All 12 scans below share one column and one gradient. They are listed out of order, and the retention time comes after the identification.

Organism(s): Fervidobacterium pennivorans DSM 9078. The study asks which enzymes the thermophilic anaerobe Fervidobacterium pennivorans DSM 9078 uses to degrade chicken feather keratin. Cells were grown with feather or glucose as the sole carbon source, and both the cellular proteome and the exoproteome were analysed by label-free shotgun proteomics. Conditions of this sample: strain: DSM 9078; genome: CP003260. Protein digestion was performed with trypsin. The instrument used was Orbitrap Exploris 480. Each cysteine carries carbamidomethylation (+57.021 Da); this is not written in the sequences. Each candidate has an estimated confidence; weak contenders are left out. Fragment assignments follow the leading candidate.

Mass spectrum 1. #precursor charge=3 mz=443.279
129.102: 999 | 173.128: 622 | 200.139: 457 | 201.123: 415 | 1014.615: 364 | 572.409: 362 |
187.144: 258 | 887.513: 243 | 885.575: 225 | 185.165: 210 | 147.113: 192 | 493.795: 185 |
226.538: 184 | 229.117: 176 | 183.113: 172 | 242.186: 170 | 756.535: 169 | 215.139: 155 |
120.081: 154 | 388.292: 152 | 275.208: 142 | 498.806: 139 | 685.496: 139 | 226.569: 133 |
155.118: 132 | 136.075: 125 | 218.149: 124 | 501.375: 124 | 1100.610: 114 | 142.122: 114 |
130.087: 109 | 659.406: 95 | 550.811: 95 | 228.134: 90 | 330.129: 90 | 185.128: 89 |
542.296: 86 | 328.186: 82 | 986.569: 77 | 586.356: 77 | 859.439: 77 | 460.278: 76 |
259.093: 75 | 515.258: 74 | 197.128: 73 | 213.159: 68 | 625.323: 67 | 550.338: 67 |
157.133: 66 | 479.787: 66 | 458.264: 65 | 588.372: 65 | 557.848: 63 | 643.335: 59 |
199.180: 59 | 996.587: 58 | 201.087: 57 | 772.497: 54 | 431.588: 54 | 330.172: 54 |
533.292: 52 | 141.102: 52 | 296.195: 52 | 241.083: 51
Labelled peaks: 147.113 = y1 +K, 275.208 = y2 +K, 388.292 = y3 +L, 501.375 = y4 +I, 572.409 = y5 +A, 685.496 = y6 +I, 756.535 = y7 +A, 885.575 = y8 +E, 1014.615 = y9 +E, 215.139 = b2 +IT, 643.335 = b6, 129.102 = y1-H2O, 130.087 = y1-NH3, 498.806 = y9-H2O²⁺, 197.128 = b2-H2O, 296.195 = b3-H2O, 625.323 = b6-H2O, 187.144 = a2, 330.129 = int. EEA
Interpretation: ITVEEAIAILKK
ID confidence: very strong, 99%
Probably co-isolated: NLLVDLAKLEAK (3+, m/z 442.94): 218.149 = y2, 228.134 = b2, 460.278 = y4, 588.372 = y5, 659.406 = y6, 772.497 = y7
RT: 80.3 min

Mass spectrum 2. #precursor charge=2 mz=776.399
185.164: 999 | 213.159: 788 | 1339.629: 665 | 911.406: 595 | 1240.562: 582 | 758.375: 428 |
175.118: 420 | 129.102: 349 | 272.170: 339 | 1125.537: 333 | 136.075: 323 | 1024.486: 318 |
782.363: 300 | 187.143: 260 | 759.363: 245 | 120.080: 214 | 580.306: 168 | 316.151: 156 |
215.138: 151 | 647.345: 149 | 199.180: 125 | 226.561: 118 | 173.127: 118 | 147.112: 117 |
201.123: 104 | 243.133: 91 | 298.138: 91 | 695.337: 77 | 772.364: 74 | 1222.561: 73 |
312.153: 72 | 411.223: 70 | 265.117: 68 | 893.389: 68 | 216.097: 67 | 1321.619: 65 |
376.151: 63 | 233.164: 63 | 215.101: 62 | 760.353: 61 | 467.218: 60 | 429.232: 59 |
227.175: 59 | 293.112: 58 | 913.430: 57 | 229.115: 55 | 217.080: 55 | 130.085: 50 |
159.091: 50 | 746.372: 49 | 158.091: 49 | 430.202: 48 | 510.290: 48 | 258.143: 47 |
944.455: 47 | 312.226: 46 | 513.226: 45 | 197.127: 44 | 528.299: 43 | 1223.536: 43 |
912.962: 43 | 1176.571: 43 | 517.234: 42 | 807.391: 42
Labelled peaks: 175.118 = y1 +R, 467.218 = y3 +YE, 580.306 = y4 +L, 695.337 = y5 +D, 782.363 = y6 +S, 911.406 = y7 +E, 1024.486 = y8 +I, 1125.537 = y9 +T, 1240.562 = y10 +D, 1339.629 = y11 +V, 213.159 = b2 +VI, 312.226 = b3 +V, 528.299 = b5 +DT, 158.091 = y1-NH3, 893.389 = y7-H2O, 1222.561 = y10-H2O, 1223.536 = y10-NH3, 1321.619 = y11-H2O, 510.290 = b5-H2O, 185.164 = a2, 187.143 = int. TI-CO, 197.127 = int. TI-H2O, 201.123 = int. DL-CO, 215.101 = int. VD, 215.138 = int. TI, 217.080 = int. DT, 229.115 = int. DL, 243.133 = int. IE, 265.117 = int. YE-CO, 293.112 = int. YE, 298.138 = int. VDT-H2O, 316.151 = int. VDT, 429.232 = int. IVDT, 136.075 = imm(Y)
Interpretation: VIVDTIESDLYER
ID confidence: very strong, 99%
RT: 75.5 min

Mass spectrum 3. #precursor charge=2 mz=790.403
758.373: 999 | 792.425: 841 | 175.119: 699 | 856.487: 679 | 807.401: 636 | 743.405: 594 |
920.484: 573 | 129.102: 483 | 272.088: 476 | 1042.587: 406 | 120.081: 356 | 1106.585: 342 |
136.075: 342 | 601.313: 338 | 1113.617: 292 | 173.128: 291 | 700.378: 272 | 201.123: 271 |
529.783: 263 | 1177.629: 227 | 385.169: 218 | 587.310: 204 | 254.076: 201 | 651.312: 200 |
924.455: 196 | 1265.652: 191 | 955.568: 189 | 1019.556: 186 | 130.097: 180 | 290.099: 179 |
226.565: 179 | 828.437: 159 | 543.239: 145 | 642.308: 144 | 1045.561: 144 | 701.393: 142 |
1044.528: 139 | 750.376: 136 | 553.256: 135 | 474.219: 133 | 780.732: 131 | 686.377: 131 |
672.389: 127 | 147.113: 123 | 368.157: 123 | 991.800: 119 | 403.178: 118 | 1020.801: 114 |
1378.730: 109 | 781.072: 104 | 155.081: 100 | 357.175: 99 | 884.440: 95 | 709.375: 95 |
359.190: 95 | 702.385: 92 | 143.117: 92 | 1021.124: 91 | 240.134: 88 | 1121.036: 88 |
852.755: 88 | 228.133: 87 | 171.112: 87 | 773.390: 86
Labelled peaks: 175.119 = y1 +R, 651.312 = y5, 750.376 = y6 +V, 807.401 = y7 +G, 920.484 = y8 +I, 1019.556 = y9 +V, 1106.585 = y10 +S, 1177.629 = y11 +A, 290.099 = b3 +DSS, 403.178 = b4 +L, 474.219 = b5 +A, 587.310 = y5-CH4SO, 686.377 = y6-CH4SO, 743.405 = y7-CH4SO, 856.487 = y8-CH4SO, 1042.587 = y10-CH4SO, 1113.617 = y11-CH4SO, 272.088 = b3-H2O, 385.169 = b4-H2O, 543.239 = b6-H2O, 642.308 = b7-H2O, 359.190 = int. SSLA
Interpretation: DSSLASVIGVSELM(ox)R
ID confidence: very strong, 99%
RT: 84.1 min

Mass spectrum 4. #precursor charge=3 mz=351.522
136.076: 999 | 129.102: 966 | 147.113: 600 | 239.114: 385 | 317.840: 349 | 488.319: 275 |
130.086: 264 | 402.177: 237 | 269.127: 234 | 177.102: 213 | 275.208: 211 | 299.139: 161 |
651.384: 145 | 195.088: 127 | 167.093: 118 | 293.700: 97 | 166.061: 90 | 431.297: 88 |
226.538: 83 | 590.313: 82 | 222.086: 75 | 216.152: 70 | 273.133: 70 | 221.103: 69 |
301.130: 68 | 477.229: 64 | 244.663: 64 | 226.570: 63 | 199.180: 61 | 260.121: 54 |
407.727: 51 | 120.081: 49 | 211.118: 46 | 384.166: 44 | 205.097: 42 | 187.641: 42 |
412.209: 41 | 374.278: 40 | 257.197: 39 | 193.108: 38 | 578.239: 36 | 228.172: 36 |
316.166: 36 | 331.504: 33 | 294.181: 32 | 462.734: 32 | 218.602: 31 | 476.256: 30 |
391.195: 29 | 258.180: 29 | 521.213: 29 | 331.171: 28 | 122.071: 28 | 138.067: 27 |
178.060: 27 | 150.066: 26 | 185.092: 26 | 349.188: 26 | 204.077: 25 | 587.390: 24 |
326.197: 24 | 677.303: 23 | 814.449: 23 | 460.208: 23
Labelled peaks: 147.113 = y1 +K, 275.208 = y2 +K, 374.278 = y3 +V, 187.641 = y3²⁺, 431.297 = y4 +G, 216.152 = y4²⁺, 488.319 = y5 +G, 244.663 = y5²⁺, 651.384 = y6 +Y, 326.197 = y6²⁺, 814.449 = y7 +Y, 407.727 = y7²⁺, 476.256 = y8²⁺ +H, 317.840 = y8³⁺, 239.114 = b2 +TH, 402.177 = b3 +Y, 129.102 = y1-H2O, 130.086 = y1-NH3, 257.197 = y2-H2O, 258.180 = y2-NH3, 221.103 = b2-H2O, 384.166 = b3-H2O, 211.118 = a2, 228.172 = int. VK, 273.133 = int. HY-CO, 301.130 = int. HY, 521.213 = int. HYYG, 136.076 = imm(Y)
Interpretation: THYYGGVKK
ID confidence: very strong, 99%
RT: 13.7 min

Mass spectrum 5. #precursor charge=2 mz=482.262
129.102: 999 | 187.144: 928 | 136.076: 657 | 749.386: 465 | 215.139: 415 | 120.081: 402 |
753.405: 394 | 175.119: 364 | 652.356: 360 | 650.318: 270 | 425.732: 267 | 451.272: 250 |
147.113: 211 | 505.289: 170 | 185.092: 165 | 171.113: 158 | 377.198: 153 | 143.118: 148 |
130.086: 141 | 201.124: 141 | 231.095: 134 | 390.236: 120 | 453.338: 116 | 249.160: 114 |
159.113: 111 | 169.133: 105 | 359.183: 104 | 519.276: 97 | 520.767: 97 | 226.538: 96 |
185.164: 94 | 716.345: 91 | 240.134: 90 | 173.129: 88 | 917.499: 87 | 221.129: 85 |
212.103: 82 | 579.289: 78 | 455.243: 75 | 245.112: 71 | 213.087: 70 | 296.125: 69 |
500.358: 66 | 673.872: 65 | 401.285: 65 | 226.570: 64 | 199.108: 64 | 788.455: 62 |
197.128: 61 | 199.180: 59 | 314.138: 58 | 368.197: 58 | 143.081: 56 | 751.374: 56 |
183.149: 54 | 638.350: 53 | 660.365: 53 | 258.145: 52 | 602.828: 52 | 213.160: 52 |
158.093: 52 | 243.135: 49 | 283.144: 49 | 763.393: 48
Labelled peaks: 147.113 = y1 +K, 390.236 = y4 +SGV, 519.276 = y5 +E, 650.318 = y6 +M, 749.386 = y7 +V, 215.139 = b2 +TL, 129.102 = y1-H2O, 130.086 = y1-NH3, 197.128 = b2-H2O, 187.144 = a2
Interpretation: TLVMESGVK
ID confidence: very strong, 98%
RT: 33.5 min

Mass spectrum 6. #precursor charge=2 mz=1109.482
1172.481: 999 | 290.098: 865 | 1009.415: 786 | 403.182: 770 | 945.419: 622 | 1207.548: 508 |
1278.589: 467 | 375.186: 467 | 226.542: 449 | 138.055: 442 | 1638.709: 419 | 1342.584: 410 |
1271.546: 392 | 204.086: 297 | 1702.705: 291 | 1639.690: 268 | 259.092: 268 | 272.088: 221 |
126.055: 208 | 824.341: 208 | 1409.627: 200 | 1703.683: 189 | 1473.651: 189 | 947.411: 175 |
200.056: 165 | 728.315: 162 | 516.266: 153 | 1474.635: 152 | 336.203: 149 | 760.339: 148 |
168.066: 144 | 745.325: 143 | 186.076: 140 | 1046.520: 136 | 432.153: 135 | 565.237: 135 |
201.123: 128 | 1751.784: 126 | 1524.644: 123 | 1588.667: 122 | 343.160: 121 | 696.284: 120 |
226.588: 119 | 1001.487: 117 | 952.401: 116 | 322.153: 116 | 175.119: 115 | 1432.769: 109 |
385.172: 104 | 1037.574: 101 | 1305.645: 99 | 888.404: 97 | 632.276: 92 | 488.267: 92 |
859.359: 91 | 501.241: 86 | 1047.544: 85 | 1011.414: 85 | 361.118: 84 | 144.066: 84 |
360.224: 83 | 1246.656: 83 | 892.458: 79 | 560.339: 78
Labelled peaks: 175.119 = y1 +R, 322.153 = y2 +M(ox), 565.237 = y4 +NE, 696.284 = y5 +M, 824.341 = y6 +Q, 952.401 = y7 +Q, 1009.415 = y8 +G, 1172.481 = y9 +Y, 1271.546 = y10 +V, 1342.584 = y11 +A, 1473.651 = y12 +M, 1588.667 = y13 +D, 1702.705 = y14 +N, 290.098 = b3 +SSD, 403.182 = b4 +I, 516.266 = b5 +I, 745.325 = b7 +ND, 947.411 = b9 +MA, 501.241 = y4-CH4SO, 760.339 = y6-CH4SO, 888.404 = y7-CH4SO, 945.419 = y8-CH4SO, 1207.548 = y10-CH4SO, 1278.589 = y11-CH4SO, 1409.627 = y12-CH4SO, 1638.709 = y14-CH4SO, 1751.784 = y15-CH4SO, 272.088 = b3-H2O, 385.172 = b4-H2O, 728.315 = b7-NH3, 859.359 = b8-NH3, 375.186 = a4, 343.160 = int. IND, 361.118 = int. NDM, 432.153 = int. NDMA
Interpretation: SSDIINDMAVYGQQMNEM(ox)R
ID confidence: very strong, 99%
RT: 78.9 min

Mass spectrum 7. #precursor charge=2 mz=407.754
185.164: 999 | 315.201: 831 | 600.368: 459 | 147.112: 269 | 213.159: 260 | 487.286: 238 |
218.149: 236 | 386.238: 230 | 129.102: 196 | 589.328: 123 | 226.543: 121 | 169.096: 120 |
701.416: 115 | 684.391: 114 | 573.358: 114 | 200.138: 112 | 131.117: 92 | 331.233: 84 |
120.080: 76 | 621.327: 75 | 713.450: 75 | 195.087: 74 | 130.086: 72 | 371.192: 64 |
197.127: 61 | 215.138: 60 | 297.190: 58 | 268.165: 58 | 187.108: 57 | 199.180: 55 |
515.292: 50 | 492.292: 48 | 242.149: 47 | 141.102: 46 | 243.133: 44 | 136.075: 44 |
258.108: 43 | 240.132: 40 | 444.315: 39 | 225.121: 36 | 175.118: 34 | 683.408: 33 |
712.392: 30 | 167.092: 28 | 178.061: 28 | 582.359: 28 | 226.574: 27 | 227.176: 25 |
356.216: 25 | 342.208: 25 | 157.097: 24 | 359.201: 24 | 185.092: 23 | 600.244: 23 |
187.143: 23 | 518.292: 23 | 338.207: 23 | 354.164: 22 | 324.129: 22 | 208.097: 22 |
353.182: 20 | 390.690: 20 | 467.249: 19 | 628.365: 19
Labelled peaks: 147.112 = y1 +K, 218.149 = y2 +A, 331.233 = y3 +I, 444.315 = y4 +I, 573.358 = y5 +E, 701.416 = y6 +Q, 242.149 = b2 +IQ, 371.192 = b3 +E, 129.102 = y1-H2O, 130.086 = y1-NH3, 200.138 = y2-H2O, 683.408 = y6-H2O, 684.391 = y6-NH3, 342.208 = y6-H2O²⁺, 225.121 = b2-NH3, 353.182 = b3-H2O, 354.164 = b3-NH3, 467.249 = b4-NH3, 338.207 = int. EII-H2O, 356.216 = int. EII
Interpretation: IQEIIAK
ID confidence: very strong, 99%
RT: 28.9 min

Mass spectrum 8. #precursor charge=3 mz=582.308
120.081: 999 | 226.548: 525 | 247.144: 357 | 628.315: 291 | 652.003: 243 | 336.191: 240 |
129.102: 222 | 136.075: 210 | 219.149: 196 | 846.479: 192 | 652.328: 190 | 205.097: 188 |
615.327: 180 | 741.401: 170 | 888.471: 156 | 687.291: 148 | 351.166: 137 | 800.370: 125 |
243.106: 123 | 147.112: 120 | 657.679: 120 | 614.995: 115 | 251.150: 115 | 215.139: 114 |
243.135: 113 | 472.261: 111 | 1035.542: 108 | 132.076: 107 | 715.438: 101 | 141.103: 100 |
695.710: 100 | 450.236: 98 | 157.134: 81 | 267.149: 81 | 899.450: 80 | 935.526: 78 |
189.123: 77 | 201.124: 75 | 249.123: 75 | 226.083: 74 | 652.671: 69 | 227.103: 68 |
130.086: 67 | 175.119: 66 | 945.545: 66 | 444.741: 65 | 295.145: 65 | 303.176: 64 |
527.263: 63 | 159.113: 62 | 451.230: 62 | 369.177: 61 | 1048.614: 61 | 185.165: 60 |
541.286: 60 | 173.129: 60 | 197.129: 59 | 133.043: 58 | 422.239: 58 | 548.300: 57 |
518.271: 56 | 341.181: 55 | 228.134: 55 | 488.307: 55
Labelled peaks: 147.112 = y1 +K, 488.307 = y4 +DLL, 715.438 = y6 +NL, 846.479 = y7 +M, 945.545 = y8 +V, 251.150 = b2 +LH, 527.263 = b4 +FE, 687.291 = b5 +C, 800.370 = b6 +I, 899.450 = b7 +V, 129.102 = y1-H2O, 130.086 = y1-NH3, 120.081 = imm(F), 133.043 = imm(C(cam))
Interpretation: LHFECIVMNLDLLK
ID confidence: very strong, 99%
RT: 96.4 min

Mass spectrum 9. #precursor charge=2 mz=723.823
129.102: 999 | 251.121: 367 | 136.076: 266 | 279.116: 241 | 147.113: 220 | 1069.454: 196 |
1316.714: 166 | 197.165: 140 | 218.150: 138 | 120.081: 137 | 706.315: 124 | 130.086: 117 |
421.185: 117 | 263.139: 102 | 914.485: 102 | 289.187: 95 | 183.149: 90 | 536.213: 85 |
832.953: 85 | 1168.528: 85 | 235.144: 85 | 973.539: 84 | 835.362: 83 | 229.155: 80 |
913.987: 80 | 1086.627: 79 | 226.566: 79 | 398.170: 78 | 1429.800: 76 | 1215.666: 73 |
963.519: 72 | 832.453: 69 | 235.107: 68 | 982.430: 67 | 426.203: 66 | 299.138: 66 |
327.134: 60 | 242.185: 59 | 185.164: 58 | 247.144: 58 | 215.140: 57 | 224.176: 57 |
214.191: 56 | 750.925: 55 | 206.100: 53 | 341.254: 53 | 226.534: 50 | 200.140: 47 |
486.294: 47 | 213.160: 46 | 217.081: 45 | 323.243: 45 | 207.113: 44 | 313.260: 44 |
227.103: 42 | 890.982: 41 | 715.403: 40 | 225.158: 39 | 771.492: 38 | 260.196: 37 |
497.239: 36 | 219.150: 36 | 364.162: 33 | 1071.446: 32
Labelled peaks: 147.113 = y1 +K, 364.162 = y3 +CG, 421.185 = y4 +G, 536.213 = y5 +D, 706.315 = y7 +GI, 835.362 = y8 +E, 982.430 = y9 +F, 1069.454 = y10 +S, 1168.528 = y11 +V, 279.116 = b2 +MF, 129.102 = y1-H2O, 130.086 = y1-NH3, 251.121 = a2, 120.081 = imm(F)
Interpretation: MFVSFEGIDGCGK
ID confidence: very strong, 99%
Probably co-isolated: KIVYYALTELSDRLNVAAK (3+, m/z 723.08): 218.150 = y2, 242.185 = b2, 289.187 = y3, 341.254 = b3, 973.539 = y9, 1086.627 = y10, 1215.666 = y11, 1316.714 = y12, 1429.800 = y13
RT: 75.8 min

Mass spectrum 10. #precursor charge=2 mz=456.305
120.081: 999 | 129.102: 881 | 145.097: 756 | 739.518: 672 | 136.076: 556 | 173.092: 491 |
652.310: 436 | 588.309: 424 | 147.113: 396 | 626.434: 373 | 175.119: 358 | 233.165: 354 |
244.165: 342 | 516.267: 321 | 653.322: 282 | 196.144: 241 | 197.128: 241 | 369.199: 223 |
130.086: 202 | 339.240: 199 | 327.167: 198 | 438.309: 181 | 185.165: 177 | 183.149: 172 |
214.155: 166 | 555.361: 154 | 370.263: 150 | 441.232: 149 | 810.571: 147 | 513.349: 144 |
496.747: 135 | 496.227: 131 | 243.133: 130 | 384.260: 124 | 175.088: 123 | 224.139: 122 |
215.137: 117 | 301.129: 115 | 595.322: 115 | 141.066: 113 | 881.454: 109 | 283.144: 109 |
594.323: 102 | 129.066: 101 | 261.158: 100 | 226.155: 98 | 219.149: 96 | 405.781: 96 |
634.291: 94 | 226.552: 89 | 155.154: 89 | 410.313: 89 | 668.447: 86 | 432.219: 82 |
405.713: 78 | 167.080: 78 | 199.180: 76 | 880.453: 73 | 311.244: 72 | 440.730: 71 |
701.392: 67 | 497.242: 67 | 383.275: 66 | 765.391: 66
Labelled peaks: 147.113 = y1 +K, 244.165 = y2 +P, 513.349 = y4 +RI, 626.434 = y5 +I, 739.518 = y6 +L, 370.263 = y6²⁺, 405.781 = y7²⁺ +A, 173.092 = b2 +TA, 555.361 = b5 +LIR, 668.447 = b6 +I, 129.102 = y1-H2O, 130.086 = y1-NH3, 226.155 = y2-H2O, 339.240 = y3-H2O, 145.097 = a2, 383.275 = int. LIR
Interpretation: TALIRIPK
ID confidence: very strong, 99%
Probably co-isolated: QLLEAGVHFGHR (3+, m/z 455.25): 175.119 = y1, 369.199 = y3, 516.267 = y4, 653.322 = y5, 880.453 = y8
RT: 36.6 min

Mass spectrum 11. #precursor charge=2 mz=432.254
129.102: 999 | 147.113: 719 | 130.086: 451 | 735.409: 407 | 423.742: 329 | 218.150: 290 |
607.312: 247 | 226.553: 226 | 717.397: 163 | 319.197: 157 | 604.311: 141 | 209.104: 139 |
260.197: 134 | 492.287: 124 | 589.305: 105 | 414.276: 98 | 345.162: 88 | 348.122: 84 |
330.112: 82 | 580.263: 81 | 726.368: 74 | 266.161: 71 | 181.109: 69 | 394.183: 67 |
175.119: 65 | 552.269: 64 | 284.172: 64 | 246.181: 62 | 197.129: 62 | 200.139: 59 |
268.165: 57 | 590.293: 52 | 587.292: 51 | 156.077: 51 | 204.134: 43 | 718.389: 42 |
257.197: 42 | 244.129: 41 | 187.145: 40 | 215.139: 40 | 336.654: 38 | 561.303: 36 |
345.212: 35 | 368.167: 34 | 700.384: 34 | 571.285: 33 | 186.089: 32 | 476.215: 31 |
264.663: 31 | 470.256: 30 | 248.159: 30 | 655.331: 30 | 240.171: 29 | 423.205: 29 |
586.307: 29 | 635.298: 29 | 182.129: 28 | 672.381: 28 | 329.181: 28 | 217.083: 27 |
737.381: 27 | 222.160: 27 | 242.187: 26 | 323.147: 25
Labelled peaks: 147.113 = y1 +K, 260.197 = y2 +I, 492.287 = y4 +TM, 607.312 = y5 +D, 735.409 = y6 +K, 257.197 = b2 +KK, 604.311 = b5 +DTM, 717.397 = b6 +I, 129.102 = y1-H2O, 130.086 = y1-NH3, 242.187 = y2-H2O, 589.305 = y5-H2O, 240.171 = b2-NH3, 586.307 = b5-H2O, 587.292 = b5-NH3, 423.742 = p-NH3²⁺, 217.083 = int. DT, 244.129 = int. KD, 330.112 = int. DTM-H2O, 348.122 = int. DTM, 476.215 = int. KDTM
Interpretation: KKDTMIK
ID confidence: very strong, 99%
Probably co-isolated: HANAWHK (2+, m/z 432.22): 209.104 = b2, 284.172 = y2, 323.147 = b3, 394.183 = b4, 580.263 = b5, 655.331 = y5, 726.368 = y6
RT: 13.0 min

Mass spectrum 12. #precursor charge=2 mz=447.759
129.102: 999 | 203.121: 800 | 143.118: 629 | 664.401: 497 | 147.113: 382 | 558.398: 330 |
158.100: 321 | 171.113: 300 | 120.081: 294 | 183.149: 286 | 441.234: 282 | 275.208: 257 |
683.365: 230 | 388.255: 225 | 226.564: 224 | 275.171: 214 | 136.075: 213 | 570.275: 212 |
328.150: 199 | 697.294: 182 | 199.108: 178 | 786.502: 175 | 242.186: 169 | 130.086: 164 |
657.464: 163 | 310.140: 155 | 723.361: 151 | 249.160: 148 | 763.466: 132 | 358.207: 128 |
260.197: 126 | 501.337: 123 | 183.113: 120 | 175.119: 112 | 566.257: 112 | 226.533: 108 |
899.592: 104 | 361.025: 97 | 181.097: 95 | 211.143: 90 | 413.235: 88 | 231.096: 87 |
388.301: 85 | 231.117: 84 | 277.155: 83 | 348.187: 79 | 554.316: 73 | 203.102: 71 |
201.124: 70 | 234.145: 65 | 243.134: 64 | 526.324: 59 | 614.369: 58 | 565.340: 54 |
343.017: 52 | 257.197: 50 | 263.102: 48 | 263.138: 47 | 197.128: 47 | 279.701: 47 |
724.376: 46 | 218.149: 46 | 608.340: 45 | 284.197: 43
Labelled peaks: 147.113 = y1 +K, 218.149 = y2 +A, 275.171 = y3 +G, 388.255 = y4 +L, 501.337 = y5 +I, 664.401 = y6 +Y, 763.466 = y7 +V, 231.117 = b2 +MV, 129.102 = y1-H2O, 130.086 = y1-NH3, 201.124 = y2-NH3, 203.121 = a2, 284.197 = int. ILG, 136.075 = imm(Y)
Interpretation: MVYILGAK
ID confidence: very strong, 99%
Probably co-isolated: IPTEIEVGIIKK (3+, m/z 447.28): 211.143 = b2, 275.208 = y2, 441.234 = b4, 554.316 = b5, 558.398 = y5, 657.464 = y6, 786.502 = y7, 899.592 = y8
RT: 55.3 min